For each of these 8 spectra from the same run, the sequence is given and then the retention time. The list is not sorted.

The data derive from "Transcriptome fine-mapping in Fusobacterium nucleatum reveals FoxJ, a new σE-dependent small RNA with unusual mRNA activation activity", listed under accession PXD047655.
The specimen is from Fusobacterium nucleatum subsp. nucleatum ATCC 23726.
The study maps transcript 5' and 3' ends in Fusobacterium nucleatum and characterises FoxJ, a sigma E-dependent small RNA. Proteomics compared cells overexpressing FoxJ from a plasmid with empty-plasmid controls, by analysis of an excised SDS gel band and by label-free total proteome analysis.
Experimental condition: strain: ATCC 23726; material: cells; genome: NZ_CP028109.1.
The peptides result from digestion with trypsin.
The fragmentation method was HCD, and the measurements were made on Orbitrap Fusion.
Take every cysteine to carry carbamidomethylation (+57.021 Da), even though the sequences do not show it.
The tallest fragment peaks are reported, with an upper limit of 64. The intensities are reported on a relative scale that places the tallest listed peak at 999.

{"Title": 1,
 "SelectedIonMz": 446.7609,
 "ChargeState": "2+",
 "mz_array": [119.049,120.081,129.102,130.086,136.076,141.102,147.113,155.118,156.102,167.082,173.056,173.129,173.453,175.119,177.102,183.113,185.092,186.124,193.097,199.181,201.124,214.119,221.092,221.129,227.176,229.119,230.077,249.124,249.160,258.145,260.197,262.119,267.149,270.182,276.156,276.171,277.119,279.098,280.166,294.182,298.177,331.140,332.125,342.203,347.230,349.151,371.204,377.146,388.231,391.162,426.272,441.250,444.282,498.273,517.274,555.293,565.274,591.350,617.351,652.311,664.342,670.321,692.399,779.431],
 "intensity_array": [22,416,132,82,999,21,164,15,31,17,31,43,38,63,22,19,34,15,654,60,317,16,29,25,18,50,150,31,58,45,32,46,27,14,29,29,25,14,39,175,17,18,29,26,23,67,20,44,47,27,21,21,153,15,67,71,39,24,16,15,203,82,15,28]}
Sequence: LSTFPSIK (prob. 0.99)
Fragment annotation:
| m/z | ion |
|---|---|
| 120.081 | immonium F |
| 129.102 | y1-H2O |
| 130.086 | y1-NH3 |
| 147.113 | y1 |
| 173.129 | a2 |
| 183.113 | b2-H2O |
| 201.124 | b2 |
| 260.197 | y2 |
| 280.166 | internal PSI-H2O |
| 298.177 | internal PSI |
| 347.230 | y3 |
| 426.272 | y4-H2O |
| 444.282 | y4 |
| 591.350 | y5 |
| 692.399 | y6 |
| 779.431 | y7 |
Recorded at 66.1 min

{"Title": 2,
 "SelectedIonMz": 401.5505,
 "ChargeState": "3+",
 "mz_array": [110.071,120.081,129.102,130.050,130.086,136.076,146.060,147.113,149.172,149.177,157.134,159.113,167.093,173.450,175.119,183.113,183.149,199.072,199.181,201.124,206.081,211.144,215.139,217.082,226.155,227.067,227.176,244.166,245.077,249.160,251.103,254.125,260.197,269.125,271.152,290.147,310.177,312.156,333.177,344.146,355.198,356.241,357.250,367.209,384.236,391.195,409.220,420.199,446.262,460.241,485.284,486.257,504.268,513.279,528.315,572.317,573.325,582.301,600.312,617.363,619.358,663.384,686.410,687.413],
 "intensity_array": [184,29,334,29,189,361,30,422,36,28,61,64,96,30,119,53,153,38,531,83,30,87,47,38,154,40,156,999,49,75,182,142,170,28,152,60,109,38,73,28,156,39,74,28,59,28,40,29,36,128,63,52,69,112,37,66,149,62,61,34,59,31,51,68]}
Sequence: NRLESVEDLK (prob. 0.99)
Fragment annotation:
| m/z | ion |
|---|---|
| 129.102 | y1-H2O |
| 130.086 | y1-NH3 |
| 147.113 | y1 |
| 254.125 | b2-NH3 |
| 260.197 | y2 |
| 271.152 | b2 |
| 344.146 | internal VED |
| 356.241 | a3 |
| 367.209 | b3-NH3 |
| 384.236 | b3 |
| 485.284 | a4 |
| 486.257 | y4-H2O |
| 504.268 | y4 |
| 513.279 | b4 |
| 572.317 | a5 |
| 582.301 | b5-H2O |
| 600.312 | b5 |
Recorded at 50.9 min

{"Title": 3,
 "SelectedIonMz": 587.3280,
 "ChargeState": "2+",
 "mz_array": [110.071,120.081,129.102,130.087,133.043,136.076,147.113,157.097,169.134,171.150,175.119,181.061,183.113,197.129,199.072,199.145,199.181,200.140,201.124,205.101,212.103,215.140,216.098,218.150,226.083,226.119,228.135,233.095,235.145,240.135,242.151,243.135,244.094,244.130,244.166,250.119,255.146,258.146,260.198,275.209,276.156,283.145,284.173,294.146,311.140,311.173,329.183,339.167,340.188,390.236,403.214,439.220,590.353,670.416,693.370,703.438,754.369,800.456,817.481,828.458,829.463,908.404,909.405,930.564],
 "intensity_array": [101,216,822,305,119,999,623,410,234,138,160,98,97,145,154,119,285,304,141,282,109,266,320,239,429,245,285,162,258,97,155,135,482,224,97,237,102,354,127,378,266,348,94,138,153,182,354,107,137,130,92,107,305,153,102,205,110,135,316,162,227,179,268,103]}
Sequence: ENINLSLDKK (prob. 0.99)
Fragment annotation:
| m/z | ion |
|---|---|
| 129.102 | y1-H2O |
| 130.087 | y1-NH3 |
| 147.113 | y1 |
| 216.098 | a2 |
| 226.083 | b2-H2O |
| 244.094 | b2 |
| 275.209 | y2 |
| 329.183 | a3 |
| 339.167 | b3-H2O |
| 390.236 | y3 |
| 590.353 | y5 |
| 703.438 | y6 |
| 800.456 | y7-NH3 |
| 817.481 | y7 |
| 930.564 | y8 |
Recorded at 51.5 min

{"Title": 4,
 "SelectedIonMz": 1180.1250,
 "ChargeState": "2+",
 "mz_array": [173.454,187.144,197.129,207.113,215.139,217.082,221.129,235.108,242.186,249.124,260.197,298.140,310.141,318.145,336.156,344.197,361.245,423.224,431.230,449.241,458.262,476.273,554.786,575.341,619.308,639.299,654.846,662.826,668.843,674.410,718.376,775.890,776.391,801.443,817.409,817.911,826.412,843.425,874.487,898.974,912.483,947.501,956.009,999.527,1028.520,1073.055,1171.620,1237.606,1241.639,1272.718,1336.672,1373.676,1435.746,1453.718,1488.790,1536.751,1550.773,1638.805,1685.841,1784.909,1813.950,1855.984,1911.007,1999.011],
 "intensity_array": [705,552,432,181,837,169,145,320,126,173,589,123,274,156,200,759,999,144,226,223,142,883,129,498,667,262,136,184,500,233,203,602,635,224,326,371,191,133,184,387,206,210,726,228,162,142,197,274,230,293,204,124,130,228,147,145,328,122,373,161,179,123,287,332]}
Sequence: ITFSPPDITDREIAEVVDTLK (prob. 0.99)
Fragment annotation:
| m/z | ion |
|---|---|
| 187.144 | a2 |
| 197.129 | b2-H2O |
| 207.113 | internal FS-CO |
| 215.139 | b2 |
| 217.082 | internal TD |
| 221.129 | internal TF-CO |
| 235.108 | internal FS |
| 242.186 | y2-H2O |
| 249.124 | internal TF |
| 260.197 | y2 |
| 310.141 | internal PPD |
| 318.145 | internal TFS-H2O |
| 336.156 | internal TFS |
| 344.197 | b3-H2O |
| 361.245 | y3 |
| 423.224 | internal PPDI |
| 431.230 | b4-H2O |
| 449.241 | b4 |
| 458.262 | y4-H2O |
| 476.273 | y4 |
| 575.341 | y5 |
| 639.299 | internal PPDITD |
| 674.410 | y6 |
| 801.443 | y14^2+ |
| 843.425 | b15^2+ |
| 874.487 | y8 |
| 898.974 | y16-NH3^2+ |
| 947.501 | y17-NH3^2+ |
| 956.009 | y17^2+ |
| 999.527 | y18^2+ |
| 1073.055 | y19^2+ |
| 1171.620 | p-NH3^2+ |
| 1272.718 | y11 |
| 1488.790 | y13 |
| 1685.841 | b15 |
| 1784.909 | b16 |
| 1813.950 | y16 |
| 1911.007 | y17 |
| 1999.011 | b18 |
Recorded at 129.3 min

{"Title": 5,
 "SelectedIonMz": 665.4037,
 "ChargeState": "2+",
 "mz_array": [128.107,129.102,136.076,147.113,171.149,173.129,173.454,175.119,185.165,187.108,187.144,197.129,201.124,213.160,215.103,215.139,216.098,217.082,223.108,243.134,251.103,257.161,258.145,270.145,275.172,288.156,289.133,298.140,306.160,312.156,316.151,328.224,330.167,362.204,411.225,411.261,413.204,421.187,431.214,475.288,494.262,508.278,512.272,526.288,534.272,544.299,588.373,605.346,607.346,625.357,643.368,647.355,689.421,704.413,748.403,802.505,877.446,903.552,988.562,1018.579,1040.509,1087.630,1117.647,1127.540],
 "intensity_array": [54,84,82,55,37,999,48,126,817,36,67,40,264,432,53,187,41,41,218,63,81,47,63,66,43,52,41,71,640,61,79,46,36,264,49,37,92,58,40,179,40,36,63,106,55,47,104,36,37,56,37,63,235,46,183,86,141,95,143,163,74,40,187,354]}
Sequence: LVVDTITLLSQK (prob. 0.99)
Fragment annotation:
| m/z | ion |
|---|---|
| 129.102 | y1-H2O |
| 147.113 | y1 |
| 185.165 | a2 |
| 213.160 | b2 |
| 257.161 | y2-H2O |
| 258.145 | y2-NH3 |
| 275.172 | y2 |
| 298.140 | internal VDT-H2O |
| 312.156 | internal DTI-H2O |
| 316.151 | internal VDT |
| 328.224 | internal ITL |
| 330.167 | internal DTI |
| 362.204 | y3 |
| 431.214 | internal DTIT |
| 475.288 | y4 |
| 588.373 | y5 |
| 689.421 | y6 |
| 802.505 | y7 |
| 903.552 | y8 |
| 1018.579 | y9 |
| 1117.647 | y10 |
Another precursor seems to contribute: TVSYETLLDMR (2+), giving y1 175.119, b2 201.124, b3 288.156, y2 306.160, y3 421.187, y4 534.272, y5 647.355, y6 748.403, y7 877.446, y8 1040.509, y9 1127.540
Recorded at 97.0 min

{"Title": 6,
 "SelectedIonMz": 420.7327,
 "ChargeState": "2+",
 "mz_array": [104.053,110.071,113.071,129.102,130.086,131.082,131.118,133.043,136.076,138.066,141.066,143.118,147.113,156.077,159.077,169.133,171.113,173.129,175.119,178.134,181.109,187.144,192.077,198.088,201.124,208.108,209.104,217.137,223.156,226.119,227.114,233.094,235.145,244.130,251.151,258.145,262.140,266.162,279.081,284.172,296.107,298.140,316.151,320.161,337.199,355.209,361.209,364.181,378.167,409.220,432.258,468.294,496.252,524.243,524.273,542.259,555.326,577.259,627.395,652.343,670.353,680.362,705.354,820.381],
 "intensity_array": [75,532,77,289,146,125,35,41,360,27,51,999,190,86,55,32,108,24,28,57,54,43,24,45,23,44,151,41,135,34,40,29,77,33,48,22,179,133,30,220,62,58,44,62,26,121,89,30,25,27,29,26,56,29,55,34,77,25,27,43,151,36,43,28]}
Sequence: GIDSIAHK (prob. 0.99)
Fragment annotation:
| m/z | ion |
|---|---|
| 110.071 | immonium H |
| 129.102 | y1-H2O |
| 130.086 | y1-NH3 |
| 143.118 | a2 |
| 147.113 | y1 |
| 171.113 | b2 |
| 173.129 | internal SI-CO |
| 181.109 | internal AH-CO |
| 201.124 | internal SI |
| 209.104 | internal AH |
| 258.145 | a3 |
| 266.162 | y2-H2O |
| 284.172 | y2 |
| 298.140 | internal IDS-H2O |
| 316.151 | internal IDS |
| 337.199 | y3-H2O |
| 355.209 | y3 |
| 409.220 | internal SIAH |
| 468.294 | y4 |
| 555.326 | y5 |
| 652.343 | y6-H2O |
| 670.353 | y6 |
Recorded at 33.4 min

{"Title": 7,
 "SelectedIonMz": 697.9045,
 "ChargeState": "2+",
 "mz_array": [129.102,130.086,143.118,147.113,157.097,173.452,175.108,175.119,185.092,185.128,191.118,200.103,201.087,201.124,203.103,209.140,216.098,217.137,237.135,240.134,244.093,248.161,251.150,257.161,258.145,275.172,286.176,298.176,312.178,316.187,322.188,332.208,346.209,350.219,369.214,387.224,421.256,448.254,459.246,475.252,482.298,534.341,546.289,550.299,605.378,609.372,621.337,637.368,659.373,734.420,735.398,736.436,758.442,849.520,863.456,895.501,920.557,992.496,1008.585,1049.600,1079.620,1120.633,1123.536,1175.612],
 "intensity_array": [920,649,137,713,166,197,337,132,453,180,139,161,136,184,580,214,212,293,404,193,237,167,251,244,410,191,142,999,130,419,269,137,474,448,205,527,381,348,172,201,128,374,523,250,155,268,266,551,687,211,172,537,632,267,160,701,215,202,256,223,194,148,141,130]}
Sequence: TTLALHVIAEAQK (prob. 0.99)
Fragment annotation:
| m/z | ion |
|---|---|
| 129.102 | y1-H2O |
| 130.086 | y1-NH3 |
| 147.113 | y1 |
| 175.108 | a2 |
| 185.092 | b2-H2O |
| 185.128 | internal LA |
| 200.103 | internal AQ |
| 201.087 | internal AE |
| 203.103 | b2 |
| 209.140 | internal HV-CO |
| 237.135 | internal HV |
| 251.150 | internal LH |
| 257.161 | y2-H2O |
| 258.145 | y2-NH3 |
| 275.172 | y2 |
| 286.176 | internal TLA |
| 298.176 | b3-H2O |
| 316.187 | b3 |
| 322.188 | internal ALH |
| 346.209 | y3 |
| 350.219 | internal LHV |
| 369.214 | b4-H2O |
| 387.224 | b4 |
| 421.256 | internal ALHV |
| 448.254 | y8^2+ |
| 475.252 | y4 |
| 482.298 | b5-H2O |
| 546.289 | y5 |
| 609.372 | a6 |
| 637.368 | b6 |
| 659.373 | y6 |
| 736.436 | b7 |
| 758.442 | y7 |
| 849.520 | b8 |
| 895.501 | y8 |
| 920.557 | b9 |
| 1008.585 | y9 |
| 1049.600 | b10 |
| 1079.620 | y10 |
| 1120.633 | b11 |
Another precursor seems to contribute: SGQMEQYLFHR (2+), giving y1 175.119, y2 312.178, y3 459.246, y5 735.398, y6 863.456, y7 992.496, y8 1123.536
Recorded at 70.4 min

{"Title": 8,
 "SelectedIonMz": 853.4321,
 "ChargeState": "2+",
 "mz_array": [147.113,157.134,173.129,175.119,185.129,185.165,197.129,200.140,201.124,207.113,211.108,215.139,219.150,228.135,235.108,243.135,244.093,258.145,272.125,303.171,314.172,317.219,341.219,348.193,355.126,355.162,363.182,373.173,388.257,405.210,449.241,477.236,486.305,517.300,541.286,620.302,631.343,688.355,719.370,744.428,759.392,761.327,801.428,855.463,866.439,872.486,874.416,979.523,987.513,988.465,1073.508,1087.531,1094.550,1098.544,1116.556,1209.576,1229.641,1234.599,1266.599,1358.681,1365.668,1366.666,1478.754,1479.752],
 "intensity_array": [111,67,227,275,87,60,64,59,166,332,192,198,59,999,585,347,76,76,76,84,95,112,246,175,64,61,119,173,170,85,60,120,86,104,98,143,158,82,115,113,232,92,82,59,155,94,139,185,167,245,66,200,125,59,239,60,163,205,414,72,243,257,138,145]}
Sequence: YALEIEDQLNEAGIK (prob. 0.90)
Fragment annotation:
| m/z | ion |
|---|---|
| 147.113 | y1 |
| 207.113 | a2 |
| 235.108 | b2 |
| 314.172 | internal ALE |
| 317.219 | y3 |
| 348.193 | b3 |
| 388.257 | y4 |
| 449.241 | a4 |
| 477.236 | b4 |
| 517.300 | y5 |
| 631.343 | y6 |
| 719.370 | b6 |
| 744.428 | y7 |
| 855.463 | y8-NH3 |
| 872.486 | y8 |
| 987.513 | y9 |
| 1098.544 | y10-H2O |
| 1116.556 | y10 |
| 1229.641 | y11 |
| 1358.681 | y12 |
Recorded at 93.1 min